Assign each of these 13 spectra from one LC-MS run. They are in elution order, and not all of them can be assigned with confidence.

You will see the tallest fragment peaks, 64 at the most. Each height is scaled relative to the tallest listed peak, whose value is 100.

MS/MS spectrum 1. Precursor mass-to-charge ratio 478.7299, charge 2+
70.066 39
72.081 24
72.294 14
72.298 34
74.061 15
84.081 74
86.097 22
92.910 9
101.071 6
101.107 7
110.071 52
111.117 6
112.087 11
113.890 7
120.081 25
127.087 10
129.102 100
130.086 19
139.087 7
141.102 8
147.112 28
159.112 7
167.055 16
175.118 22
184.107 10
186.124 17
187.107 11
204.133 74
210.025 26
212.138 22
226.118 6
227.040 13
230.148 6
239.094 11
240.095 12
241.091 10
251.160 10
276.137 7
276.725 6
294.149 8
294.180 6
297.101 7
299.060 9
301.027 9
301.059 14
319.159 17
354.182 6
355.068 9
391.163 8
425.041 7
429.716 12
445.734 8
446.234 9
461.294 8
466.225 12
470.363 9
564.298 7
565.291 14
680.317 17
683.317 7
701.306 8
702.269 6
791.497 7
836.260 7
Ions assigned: [(147.112, "y1"), (204.133, "y2"), (319.159, "y3"), (466.225, "y4"), (565.291, "y5"), (680.317, "y6"), (276.137, "b2"), (391.163, "b3"), (129.102, "y1-H2O"), (130.086, "y1-NH3"), (186.124, "y2-H2O"), (187.107, "y2-NH3"), (212.138, "b2-CH4SO"), (72.081, "imm. V"), (84.081, "imm. K-NH3"), (101.107, "imm. K"), (120.081, "imm. F")]
Possible peptides: {"M(+15.99)KDVFDGK isolated at M+1": "firm, 99%"}
Calculated monoisotopic mass: 954.4481 Da
Bond coverage: 6 of 7
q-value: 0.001

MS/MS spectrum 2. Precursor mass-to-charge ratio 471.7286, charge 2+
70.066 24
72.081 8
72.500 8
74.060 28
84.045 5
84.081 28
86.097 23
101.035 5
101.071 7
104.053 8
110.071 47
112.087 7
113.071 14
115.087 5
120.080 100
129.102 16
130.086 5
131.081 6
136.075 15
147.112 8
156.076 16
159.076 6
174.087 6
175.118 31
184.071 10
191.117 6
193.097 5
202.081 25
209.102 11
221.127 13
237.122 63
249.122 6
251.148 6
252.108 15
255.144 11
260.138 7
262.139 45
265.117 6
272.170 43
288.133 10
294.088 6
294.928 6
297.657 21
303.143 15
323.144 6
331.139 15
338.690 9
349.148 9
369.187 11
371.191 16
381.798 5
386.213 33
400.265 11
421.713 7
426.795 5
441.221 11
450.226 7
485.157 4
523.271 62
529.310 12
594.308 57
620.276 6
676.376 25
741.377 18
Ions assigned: [(175.118, "y1"), (272.170, "y2"), (386.213, "y3"), (523.271, "y4"), (262.139, "y4^2"), (594.308, "y5"), (297.657, "y5^2"), (741.377, "y6"), (371.191, "y6^2"), (421.713, "y7^2"), (101.035, "b1"), (202.081, "b2"), (349.148, "b3"), (255.144, "y2-NH3"), (369.187, "y3-NH3"), (184.071, "b2-H2O"), (331.139, "b3-H2O"), (174.087, "a2"), (209.102, "AH internal"), (221.127, "TF-CO internal"), (249.122, "TF internal"), (252.108, "HN internal"), (323.144, "AHN internal"), (70.066, "imm. P"), (74.060, "imm. T"), (110.071, "imm. H"), (112.087, "imm. R-NH3"), (120.080, "imm. F")]
Possible peptides: {"(+43.01)-GTFAHNPR": "good, 90%"}
Calculated monoisotopic mass: 941.4468 Da
Precursor mass error: -4.4 ppm
Bond coverage: 7 of 7
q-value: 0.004

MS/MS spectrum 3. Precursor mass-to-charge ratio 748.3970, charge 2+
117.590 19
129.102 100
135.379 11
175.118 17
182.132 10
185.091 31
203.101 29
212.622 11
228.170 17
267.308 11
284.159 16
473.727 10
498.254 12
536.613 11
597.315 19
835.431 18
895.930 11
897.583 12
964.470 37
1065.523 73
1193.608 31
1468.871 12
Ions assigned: [(175.118, "y1"), (835.431, "y6"), (964.470, "y7"), (1065.523, "y8"), (1193.608, "y9"), (597.315, "y9^2"), (203.101, "b2"), (473.727, "y7-H2O^2"), (185.091, "b2-H2O"), (284.159, "b3-H2O"), (228.170, "VK internal")]
Possible peptides: {"TTVKTEYQQQLR isolated at M+1": "firm, 99%"}
Calculated monoisotopic mass: 1493.7838 Da
Bond coverage: 6 of 11
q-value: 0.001

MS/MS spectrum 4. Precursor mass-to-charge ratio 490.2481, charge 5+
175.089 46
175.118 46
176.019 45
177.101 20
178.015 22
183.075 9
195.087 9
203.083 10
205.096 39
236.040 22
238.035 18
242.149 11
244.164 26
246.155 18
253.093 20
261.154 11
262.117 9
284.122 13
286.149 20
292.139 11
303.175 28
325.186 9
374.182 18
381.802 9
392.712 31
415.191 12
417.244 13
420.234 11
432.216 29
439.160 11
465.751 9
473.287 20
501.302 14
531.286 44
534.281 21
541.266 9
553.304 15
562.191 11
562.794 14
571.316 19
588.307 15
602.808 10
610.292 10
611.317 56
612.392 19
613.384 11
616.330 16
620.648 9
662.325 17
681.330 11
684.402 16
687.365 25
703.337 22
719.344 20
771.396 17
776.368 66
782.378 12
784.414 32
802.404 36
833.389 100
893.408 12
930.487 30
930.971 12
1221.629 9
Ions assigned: [(175.118, "y1"), (246.155, "y2"), (473.287, "y4"), (588.307, "y5"), (703.337, "y6"), (802.404, "y7"), (930.487, "y8"), (465.751, "y8^2"), (534.281, "y9^2"), (562.794, "y10^2"), (1221.629, "y11"), (611.317, "y11^2"), (620.648, "y18^3"), (203.083, "b2"), (602.808, "y11-NH3^2"), (681.330, "b15-H2O^2"), (175.089, "a2"), (284.122, "PGE internal"), (292.139, "PGH internal"), (420.234, "PGHK internal")]
Possible peptides: {"MAQGAKPGEGGQLPGHKVDDNIAR isolated at M+1": "good, 90%", "MAQGAKPGEGGQ(+0.98)LPGHKVDDNIAR": "speculative, 5%"}
Calculated monoisotopic mass: 2445.2183 Da
Bond coverage: 12 of 23
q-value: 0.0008

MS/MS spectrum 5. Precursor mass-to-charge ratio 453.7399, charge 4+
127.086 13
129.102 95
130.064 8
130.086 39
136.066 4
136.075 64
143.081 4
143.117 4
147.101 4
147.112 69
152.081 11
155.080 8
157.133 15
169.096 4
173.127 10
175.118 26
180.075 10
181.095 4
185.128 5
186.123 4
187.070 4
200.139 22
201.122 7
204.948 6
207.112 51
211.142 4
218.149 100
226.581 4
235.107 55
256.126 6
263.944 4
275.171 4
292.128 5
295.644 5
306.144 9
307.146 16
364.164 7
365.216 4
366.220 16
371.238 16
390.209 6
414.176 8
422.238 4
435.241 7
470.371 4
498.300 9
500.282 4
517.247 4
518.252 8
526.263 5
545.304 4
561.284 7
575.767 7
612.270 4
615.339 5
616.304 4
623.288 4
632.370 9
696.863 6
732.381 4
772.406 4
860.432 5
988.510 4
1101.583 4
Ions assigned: [(147.112, "y1"), (218.149, "y2"), (988.510, "y9"), (696.863, "y12^2"), (732.381, "y13^2"), (185.128, "b2"), (129.102, "y1-H2O"), (130.086, "y1-NH3"), (200.139, "y2-H2O"), (201.122, "y2-NH3"), (157.133, "a2"), (306.144, "AYA internal"), (136.075, "imm. Y")]
Possible peptides: {"LAYAYQLKGDRDQAAK isolated at M+1": "firm, 99%"}
Calculated monoisotopic mass: 1809.9373 Da
Bond coverage: 6 of 15
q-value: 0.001

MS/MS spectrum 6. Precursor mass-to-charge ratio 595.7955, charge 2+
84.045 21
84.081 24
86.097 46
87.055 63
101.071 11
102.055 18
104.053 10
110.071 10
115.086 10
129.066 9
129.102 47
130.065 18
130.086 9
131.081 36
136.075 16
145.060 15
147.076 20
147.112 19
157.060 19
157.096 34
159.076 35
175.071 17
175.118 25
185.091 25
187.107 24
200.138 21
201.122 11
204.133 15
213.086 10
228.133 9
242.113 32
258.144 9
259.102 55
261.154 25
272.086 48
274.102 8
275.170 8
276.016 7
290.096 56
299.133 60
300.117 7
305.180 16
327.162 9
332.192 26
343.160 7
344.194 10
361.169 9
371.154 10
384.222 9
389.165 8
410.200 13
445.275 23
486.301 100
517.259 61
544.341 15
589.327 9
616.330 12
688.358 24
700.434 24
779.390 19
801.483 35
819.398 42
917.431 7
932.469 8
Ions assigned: [(175.118, "y1"), (486.301, "y4"), (688.358, "y6"), (819.398, "y7"), (410.200, "y7^2"), (145.060, "b2"), (259.102, "b3"), (300.117, "SDP internal"), (86.097, "imm. L/I"), (87.055, "imm. N"), (104.053, "imm. M")]
Possible peptides: {"SGNIMSDPTLR": "firm, 99%"}
Calculated monoisotopic mass: 1189.5761 Da
Precursor mass error: +0.3 ppm
Bond coverage: 6 of 10
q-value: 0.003

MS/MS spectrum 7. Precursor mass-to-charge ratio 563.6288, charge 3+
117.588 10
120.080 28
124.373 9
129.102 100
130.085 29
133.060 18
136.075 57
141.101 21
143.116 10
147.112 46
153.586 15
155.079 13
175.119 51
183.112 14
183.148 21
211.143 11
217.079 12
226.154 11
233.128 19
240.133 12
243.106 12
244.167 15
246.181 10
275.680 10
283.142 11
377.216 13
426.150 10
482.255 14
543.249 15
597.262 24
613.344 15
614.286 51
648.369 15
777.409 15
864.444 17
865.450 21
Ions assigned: [(147.112, "y1"), (246.181, "y2"), (377.216, "y3"), (648.369, "y6"), (777.409, "y7"), (864.444, "y8"), (543.249, "b5"), (614.286, "b6"), (129.102, "y1-H2O"), (130.085, "y1-NH3"), (240.133, "b2-NH3"), (120.080, "b2-H2O^2"), (597.262, "b6-NH3"), (243.106, "NGA internal"), (865.450, "y8+i")]
Possible peptides: {"KQDNGAPLSEATVMVK isolated at M+1": "firm, 99%"}
Calculated monoisotopic mass: 1686.8611 Da
Bond coverage: 8 of 15
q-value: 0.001

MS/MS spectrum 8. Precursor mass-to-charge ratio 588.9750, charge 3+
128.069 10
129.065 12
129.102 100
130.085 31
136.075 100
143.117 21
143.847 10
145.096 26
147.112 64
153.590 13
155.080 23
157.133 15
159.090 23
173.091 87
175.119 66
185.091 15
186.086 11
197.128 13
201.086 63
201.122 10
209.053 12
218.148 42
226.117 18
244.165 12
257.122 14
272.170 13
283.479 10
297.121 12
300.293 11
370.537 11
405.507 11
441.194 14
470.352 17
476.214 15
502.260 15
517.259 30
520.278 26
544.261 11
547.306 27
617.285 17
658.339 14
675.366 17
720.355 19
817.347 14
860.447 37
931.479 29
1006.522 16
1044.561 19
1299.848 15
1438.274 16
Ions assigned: [(147.112, "y1"), (218.148, "y2"), (547.306, "y5"), (675.366, "y6"), (860.447, "y8"), (931.479, "y9"), (1044.561, "y10"), (201.086, "b2"), (720.355, "b6"), (129.102, "y1-H2O"), (130.085, "y1-NH3"), (201.122, "y2-NH3"), (658.339, "y6-NH3"), (173.091, "a2"), (129.065, "AG internal"), (186.086, "GQ internal"), (257.122, "QQ internal"), (520.278, "YDKL internal"), (136.075, "imm. Y")]
Possible peptides: {"AEYDKLIAGQQSELAK isolated at M+1": "firm, 99%"}
Calculated monoisotopic mass: 1762.9101 Da
Bond coverage: 8 of 15
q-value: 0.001

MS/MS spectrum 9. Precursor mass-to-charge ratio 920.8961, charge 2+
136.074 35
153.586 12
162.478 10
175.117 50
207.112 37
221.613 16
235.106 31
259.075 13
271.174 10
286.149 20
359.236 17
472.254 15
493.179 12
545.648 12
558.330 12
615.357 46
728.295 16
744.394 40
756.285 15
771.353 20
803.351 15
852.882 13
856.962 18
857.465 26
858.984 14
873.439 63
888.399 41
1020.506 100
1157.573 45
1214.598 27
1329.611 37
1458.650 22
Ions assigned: [(175.117, "y1"), (359.236, "y3"), (615.357, "y6"), (744.394, "y7"), (873.439, "y8"), (1020.506, "y9"), (1157.573, "y10"), (1214.598, "y11"), (1329.611, "y12"), (1458.650, "y13"), (803.351, "y14^2"), (235.106, "b2"), (271.174, "y2-NH3"), (771.353, "y14-CH4SO^2"), (493.179, "b4-H2O"), (207.112, "a2"), (888.399, "prec-CH4SO^2"), (136.074, "imm. Y")]
Possible peptides: {"AYM(+15.99)EDGHFEEAANALR isolated at M+1": "firm, 99%"}
Calculated monoisotopic mass: 1838.7894 Da
Bond coverage: 11 of 15
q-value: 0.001

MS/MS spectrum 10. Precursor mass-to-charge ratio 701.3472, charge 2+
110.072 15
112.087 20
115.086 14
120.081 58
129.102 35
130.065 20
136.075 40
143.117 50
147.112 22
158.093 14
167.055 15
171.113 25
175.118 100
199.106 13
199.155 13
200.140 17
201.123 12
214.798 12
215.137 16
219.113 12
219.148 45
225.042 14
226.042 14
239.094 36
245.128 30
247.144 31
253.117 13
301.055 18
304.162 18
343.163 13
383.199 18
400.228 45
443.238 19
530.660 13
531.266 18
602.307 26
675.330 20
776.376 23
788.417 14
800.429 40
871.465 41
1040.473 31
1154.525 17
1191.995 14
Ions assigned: [(175.118, "y1"), (400.228, "y4"), (531.266, "y5"), (602.307, "y6"), (800.429, "y8"), (871.465, "y9"), (171.113, "b2"), (343.163, "b4"), (158.093, "y1-NH3"), (383.199, "y4-NH3"), (143.117, "a2"), (200.140, "a3"), (112.087, "imm. R-NH3")]
Possible peptides: {"GIGDDAAVVAMPAGR isolated at M+2": "good, 90%"}
Calculated monoisotopic mass: 1398.6925 Da
Bond coverage: 8 of 14
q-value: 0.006

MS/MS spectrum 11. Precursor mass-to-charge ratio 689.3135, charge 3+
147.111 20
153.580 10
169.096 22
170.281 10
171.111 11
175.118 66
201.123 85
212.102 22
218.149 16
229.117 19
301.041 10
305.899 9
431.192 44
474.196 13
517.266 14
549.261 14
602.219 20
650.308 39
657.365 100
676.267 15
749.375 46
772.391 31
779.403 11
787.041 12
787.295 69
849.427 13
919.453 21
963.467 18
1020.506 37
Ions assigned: [(175.118, "y1"), (549.261, "y5"), (650.308, "y6"), (749.375, "y7"), (963.467, "y9"), (602.219, "b5"), (787.295, "b7"), (431.192, "y4-NH3")]
Possible peptides: {"HYDDAGQPAFDVVTTASDR isolated at M+1": "good, 90%"}
Calculated monoisotopic mass: 2063.9185 Da
Bond coverage: 7 of 18
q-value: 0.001

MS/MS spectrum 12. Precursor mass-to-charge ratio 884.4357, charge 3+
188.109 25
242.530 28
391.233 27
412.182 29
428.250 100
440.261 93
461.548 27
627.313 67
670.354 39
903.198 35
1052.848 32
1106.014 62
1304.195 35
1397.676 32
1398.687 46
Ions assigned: [(440.261, "y4"), (670.354, "y6"), (627.313, "y11^2"), (1397.676, "b13"), (1106.014, "b20^2"), (1398.687, "b13+i")]
Possible peptides: {"IGEEIGELRDAVDQSRPDTEPPAR isolated at M+1": "tentative, 60%"}

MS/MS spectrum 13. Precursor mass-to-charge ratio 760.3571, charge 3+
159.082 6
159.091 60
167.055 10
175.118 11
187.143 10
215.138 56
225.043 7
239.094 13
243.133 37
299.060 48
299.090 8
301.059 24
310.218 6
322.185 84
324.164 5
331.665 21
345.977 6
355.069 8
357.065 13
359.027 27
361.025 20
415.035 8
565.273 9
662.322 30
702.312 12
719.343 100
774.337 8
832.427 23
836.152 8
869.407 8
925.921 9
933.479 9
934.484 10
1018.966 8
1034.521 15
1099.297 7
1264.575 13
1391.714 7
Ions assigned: [(175.118, "y1"), (322.185, "y2"), (565.273, "y4"), (662.322, "y5"), (331.665, "y5^2"), (719.343, "y6"), (832.427, "y7"), (933.479, "y8"), (1034.521, "y9"), (1264.575, "y11"), (925.921, "y16^2"), (1018.966, "y17^2"), (243.133, "b2"), (702.312, "y6-NH3"), (215.138, "a2"), (159.091, "imm. W"), (934.484, "y8+i")]
Possible peptides: {"LEWNDQTKN(+0.98)DTTIGPQDFR": "good, 90%"}
Calculated monoisotopic mass: 2278.0502 Da
Precursor mass error: -0.3 ppm
Bond coverage: 11 of 18
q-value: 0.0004

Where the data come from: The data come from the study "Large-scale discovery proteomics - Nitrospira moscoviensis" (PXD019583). Organism(s): Nitrospira moscoviensis. The sample: run type: fraction series; strain: M-1; genome: NZ_CP011801.1; material: cells; medium: NOB mineral salts medium with nitrite; setting: membrane bioreactor, steady state; extract: soluble protein fraction, high pH reversed-phase fractionated; fraction: high pH fraction 3. Protein digestion was performed with trypsin. The instrument was Q Exactive.